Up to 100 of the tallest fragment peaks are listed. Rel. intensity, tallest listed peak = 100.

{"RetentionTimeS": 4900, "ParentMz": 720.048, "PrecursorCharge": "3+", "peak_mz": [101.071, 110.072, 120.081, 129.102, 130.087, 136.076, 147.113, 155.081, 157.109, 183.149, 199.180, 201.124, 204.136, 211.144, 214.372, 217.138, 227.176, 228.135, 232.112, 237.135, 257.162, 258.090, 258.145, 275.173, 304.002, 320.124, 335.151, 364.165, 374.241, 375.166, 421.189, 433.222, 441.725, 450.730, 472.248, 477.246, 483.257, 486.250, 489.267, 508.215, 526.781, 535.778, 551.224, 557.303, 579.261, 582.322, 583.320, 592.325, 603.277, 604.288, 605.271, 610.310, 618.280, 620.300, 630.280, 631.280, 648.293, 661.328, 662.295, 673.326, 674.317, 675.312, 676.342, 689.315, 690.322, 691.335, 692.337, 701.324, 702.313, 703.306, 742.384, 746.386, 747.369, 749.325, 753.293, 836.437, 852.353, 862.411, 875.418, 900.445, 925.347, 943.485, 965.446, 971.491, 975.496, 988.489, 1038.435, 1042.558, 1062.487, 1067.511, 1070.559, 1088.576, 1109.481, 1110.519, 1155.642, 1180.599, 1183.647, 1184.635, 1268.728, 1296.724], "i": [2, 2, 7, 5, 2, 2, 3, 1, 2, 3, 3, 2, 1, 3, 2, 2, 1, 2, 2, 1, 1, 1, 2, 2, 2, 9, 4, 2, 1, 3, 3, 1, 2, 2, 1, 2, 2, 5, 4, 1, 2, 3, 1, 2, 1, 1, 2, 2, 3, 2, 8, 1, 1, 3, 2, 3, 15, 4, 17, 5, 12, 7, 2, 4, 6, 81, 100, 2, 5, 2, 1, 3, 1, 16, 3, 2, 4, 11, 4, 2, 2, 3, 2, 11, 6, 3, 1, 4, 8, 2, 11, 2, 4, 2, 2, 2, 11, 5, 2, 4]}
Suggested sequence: SREALGQTGAVLIISGPSGC(+57.02)GK (confidence 99%)
Modified residues: carbamidomethylation on C20
Elemental formula: C90H156N28O31S
Theoretical neutral mass: 2157.1212 Da
Matched intensity: 29%
Bonds covered: 15 of 21
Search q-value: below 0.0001
Source protein: Guanylate kinase (gmk, A0AAI8MKT1)
Protein positions: 2-23
Measured neutral mass: 2157.122 Da
Order not fixed by the main ion series: S1-L5, G6-Q7, T8-G9
Annotation: 147.113 y1, 204.136 y2, 364.165 y3, 421.189 y4, 508.215 y5, 605.271 y6, 662.295 y7, 749.325 y8, 375.166 y8 2+, 862.411 y9, 975.496 y10, 1088.576 y11, 557.303 b5, 742.384 b7, 900.445 b9, 450.730 b9 2+, 971.491 b10, 486.250 b10 2+, 1070.559 b11, 535.778 b11 2+, 1183.647 b12, 592.325 b12 2+, 1296.724 b13, 129.102 y1-H2O, 130.087 y1-NH3, 441.725 b9-H2O 2+, 477.246 b10-H2O 2+, 526.781 b11-H2O 2+, 583.320 b12-H2O 2+, 1042.558 a11, 1155.642 a12, 1268.728 a13, 228.135 internal GAV, 258.145 internal ISG, 101.071 imm Q

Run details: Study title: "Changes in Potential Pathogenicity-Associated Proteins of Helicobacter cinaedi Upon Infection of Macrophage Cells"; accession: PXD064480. The sample analysed here came from Helicobacter cinaedi CCUG 18818 = ATCC BAA-847. Sample details: strain: ATCC BAA-847. Protease: trypsin. Instrument | Q Exactive HF.